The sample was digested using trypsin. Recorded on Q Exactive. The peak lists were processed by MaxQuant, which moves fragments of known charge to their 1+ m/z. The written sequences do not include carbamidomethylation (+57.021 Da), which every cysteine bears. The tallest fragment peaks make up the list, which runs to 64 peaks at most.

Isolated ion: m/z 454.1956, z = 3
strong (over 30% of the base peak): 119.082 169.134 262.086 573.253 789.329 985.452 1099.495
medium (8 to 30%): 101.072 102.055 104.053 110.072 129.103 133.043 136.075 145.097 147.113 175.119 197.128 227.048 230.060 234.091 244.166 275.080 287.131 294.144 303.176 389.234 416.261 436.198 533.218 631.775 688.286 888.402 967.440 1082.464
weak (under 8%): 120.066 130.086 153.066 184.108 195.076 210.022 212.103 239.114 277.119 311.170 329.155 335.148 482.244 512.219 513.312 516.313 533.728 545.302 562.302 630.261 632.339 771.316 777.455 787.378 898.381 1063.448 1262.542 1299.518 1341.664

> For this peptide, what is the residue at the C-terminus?
Arginine [R].

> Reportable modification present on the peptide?
No.

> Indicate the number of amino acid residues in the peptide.
The peptide is 11 residues long.

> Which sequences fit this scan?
{"TCNPVTDHTCR": "firm"}

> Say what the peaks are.
imm H 110.072
imm C(cam) 133.043
int(PV-CO) 169.134
y1 175.119
int(NP-CO) 184.108
int(PV) 197.128
int(NP) 212.103
a2 234.091
int(HT) 239.114
b2 262.086
int(CN) 275.080
y4++ 287.131
int(NPV) 311.170
y8+++ 329.155
y2 335.148
y3 436.198
y4 573.253
y10++ 630.261
y5 688.286
y6-H2O 771.316
y6 789.329
y7 888.402
y8-H2O 967.440
y8 985.452
y9-NH3 1082.464
y9 1099.495